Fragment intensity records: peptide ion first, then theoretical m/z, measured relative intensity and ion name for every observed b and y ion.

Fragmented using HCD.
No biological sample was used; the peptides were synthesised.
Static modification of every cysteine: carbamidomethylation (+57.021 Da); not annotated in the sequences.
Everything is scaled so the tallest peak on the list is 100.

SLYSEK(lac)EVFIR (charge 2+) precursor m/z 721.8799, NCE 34
m=175.119 h=25 "y1"
m=201.123 h=28 "b2"
m=288.203 h=10 "y2"
m=364.187 h=6 "b3"
m=432.253 h=3 "y6^2+"
m=435.271 h=28 "y3"
m=451.219 h=2 "b4"
m=496.774 h=1 "y7^2+"
m=534.340 h=21 "y4"
m=540.290 h=2 "y8^2+"
m=580.261 h=3 "b5"
m=621.822 h=2 "y9^2+"
m=663.382 h=32 "y5"
m=863.499 h=41 "y6"
m=992.541 h=33 "y7"
m=1079.573 h=100 "y8"
m=1242.636 h=54 "y9"
m=1268.641 h=1 "b10"

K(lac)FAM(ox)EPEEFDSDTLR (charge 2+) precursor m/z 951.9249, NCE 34
m=175.119 h=17 "y1"
m=288.203 h=3 "y2"
m=348.192 h=20 "b2"
m=389.251 h=21 "y3"
m=419.229 h=46 "b3"
m=504.278 h=2 "y4"
m=566.264 h=6 "b4"
m=591.310 h=27 "y5"
m=604.775 h=4 "y10^2+"
m=695.307 h=4 "b5"
m=706.337 h=10 "y6"
m=792.360 h=7 "b6"
m=853.405 h=15 "y7"
m=982.448 h=11 "y8"
m=1111.490 h=5 "y9"
m=1208.543 h=100 "y10"
m=1337.586 h=19 "y11"
m=1484.621 h=5 "y12"
m=1555.658 h=6 "y13"

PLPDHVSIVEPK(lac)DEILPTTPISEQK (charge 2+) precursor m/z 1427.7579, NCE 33
m=491.246 h=31 "y4"
m=560.283 h=26 "b5"
m=659.351 h=51 "b6"
m=701.383 h=68 "y6"
m=746.383 h=25 "b7"
m=802.430 h=18 "y7"
m=859.467 h=19 "b8"
m=958.536 h=32 "b9"
m=1000.531 h=100 "y9"
m=1087.578 h=36 "b10"
m=1113.615 h=34 "y10"
m=1767.938 h=26 "y15"
m=1854.985 h=22 "b16"

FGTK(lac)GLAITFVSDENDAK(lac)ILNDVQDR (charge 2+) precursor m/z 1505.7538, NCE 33
m=175.119 h=100 "y1"
m=290.146 h=20 "y2"
m=418.204 h=29 "y3"
m=517.273 h=87 "y4"
m=632.300 h=16 "y5"
m=676.366 h=24 "b6"
m=746.343 h=60 "y6"
m=747.404 h=35 "b7"
m=859.427 h=65 "y7"
m=972.511 h=73 "y8"
m=1172.627 h=32 "y9"
m=1243.664 h=52 "y10"
m=1472.734 h=16 "y12"
m=1803.836 h=58 "y15"
m=1902.904 h=16 "y16"

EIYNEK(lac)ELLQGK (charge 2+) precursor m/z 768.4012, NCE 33
m=147.113 h=21 "y1"
m=204.134 h=100 "y2"
m=243.134 h=77 "b2"
m=332.193 h=70 "y3"
m=406.197 h=8 "b3"
m=445.277 h=89 "y4"
m=520.240 h=7 "b4"
m=558.361 h=62 "y5"
m=649.283 h=9 "b5"
m=687.404 h=67 "y6"
m=849.399 h=15 "b6"
m=887.520 h=72 "y7"
m=978.441 h=5 "b7"
m=1016.562 h=52 "y8"
m=1130.605 h=77 "y9"
m=1293.668 h=57 "y10"

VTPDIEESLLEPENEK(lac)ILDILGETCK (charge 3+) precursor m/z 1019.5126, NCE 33
m=147.113 h=39 "y1"
m=201.123 h=88 "b2"
m=298.176 h=40 "b3"
m=413.203 h=18 "b4"
m=526.287 h=26 "b5"
m=537.234 h=6 "y4"
m=594.255 h=62 "y5"
m=655.330 h=28 "b6"
m=784.372 h=100 "b7"
m=871.404 h=21 "b8"
m=948.460 h=11 "b16^2+"
m=984.488 h=62 "b9"
m=1097.573 h=45 "b10"
m=1161.618 h=19 "y10"
m=1226.615 h=60 "b11"

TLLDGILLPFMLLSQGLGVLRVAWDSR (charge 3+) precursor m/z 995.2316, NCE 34
m=175.119 h=16 "y1"
m=262.151 h=12 "y2"
m=443.250 h=85 "b4"
m=613.356 h=28 "b6"
m=726.440 h=8 "b7"
m=772.421 h=20 "y14^2+"
m=1101.616 h=31 "y9"
m=1129.628 h=100 "y20^2+"
m=1186.170 h=45 "y21^2+"
m=1271.222 h=25 "y23^2+"
m=1271.722 h=47 "y11"

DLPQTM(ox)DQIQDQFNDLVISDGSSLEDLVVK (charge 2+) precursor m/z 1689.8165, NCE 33
m=229.118 h=23 "b2"
m=246.181 h=19 "y2"
m=345.250 h=20 "y3"
m=458.334 h=45 "y4"
m=573.361 h=37 "y5"
m=702.403 h=36 "y6"
m=902.519 h=27 "y8"
m=1046.573 h=42 "y10"
m=1248.632 h=95 "y12"
m=1361.716 h=100 "y13"

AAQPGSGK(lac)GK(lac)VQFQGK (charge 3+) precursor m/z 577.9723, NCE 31
m=143.081 h=73 "b2"
m=147.113 h=19 "y1"
m=204.134 h=58 "y2"
m=240.134 h=8 "y4^2+"
m=271.140 h=42 "b3"
m=304.164 h=14 "y5^2+"
m=332.193 h=31 "y3"
m=353.698 h=3 "y6^2+"
m=368.193 h=1 "b4"
m=425.214 h=8 "b5"
m=453.756 h=4 "y7^2+"
m=479.261 h=56 "y4"
m=482.267 h=2 "y8^2+"
m=512.246 h=6 "b6"
m=569.268 h=2 "b7"
m=582.325 h=8 "y9^2+"
m=607.320 h=66 "y5"
m=654.351 h=1 "y11^2+"
m=706.388 h=32 "y6"
m=731.388 h=100 "y13^2+"
m=793.402 h=4 "b15^2+"
m=795.418 h=4 "y14^2+"
m=826.405 h=8 "b9"
m=906.504 h=5 "y7"
m=963.526 h=33 "y8"
m=1125.590 h=1 "b11"
m=1220.663 h=1 "y10"
m=1253.648 h=1 "b12"
m=1364.717 h=2 "y12"

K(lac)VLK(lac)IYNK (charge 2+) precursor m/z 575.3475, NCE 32
m=147.113 h=88 "y1"
m=261.156 h=27 "y2"
m=300.192 h=58 "b2"
m=413.276 h=32 "b3"
m=424.219 h=54 "y3"
m=425.755 h=2 "y6^2+"
m=445.273 h=2 "b6^2+"
m=537.303 h=37 "y4"
m=613.392 h=16 "b4"
m=726.476 h=8 "b5"
m=737.419 h=40 "y5"
m=850.503 h=100 "y6"
m=949.572 h=21 "y7"

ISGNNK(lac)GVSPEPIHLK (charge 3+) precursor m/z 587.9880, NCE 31
m=147.113 h=11 "y1"
m=201.123 h=100 "b2"
m=260.197 h=4 "y2"
m=304.200 h=3 "y5^2+"
m=343.677 h=4 "b6^2+"
m=372.188 h=6 "b4"
m=397.256 h=10 "y3"
m=417.248 h=39 "y7^2+"
m=460.764 h=6 "y8^2+"
m=486.231 h=8 "b5"
m=510.298 h=9 "y9^2+"
m=578.286 h=1 "b11^2+"
m=607.393 h=31 "y5"
m=683.354 h=1 "b13^2+"
m=686.347 h=6 "b6"
m=736.435 h=1 "y6"
m=743.368 h=4 "b7"
m=781.420 h=12 "y14^2+"
m=824.936 h=5 "y15^2+"
m=833.488 h=46 "y7"
m=842.437 h=1 "b8"
m=920.520 h=28 "y8"
m=929.469 h=1 "b9"
m=1019.588 h=2 "y9"

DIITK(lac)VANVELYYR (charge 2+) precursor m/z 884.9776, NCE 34
m=175.119 h=31 "y1"
m=229.118 h=39 "b2"
m=338.182 h=11 "y2"
m=342.202 h=16 "b3"
m=443.250 h=11 "b4"
m=464.261 h=3 "b8^2+"
m=501.246 h=11 "y3"
m=614.330 h=25 "y4"
m=643.366 h=3 "b5"
m=743.372 h=21 "y5"
m=842.441 h=12 "y6"
m=927.515 h=4 "b8"
m=956.484 h=34 "y7"
m=1027.521 h=100 "y8"
m=1126.589 h=84 "y9"
m=1326.705 h=28 "y10"
m=1427.753 h=47 "y11"
m=1540.837 h=6 "y12"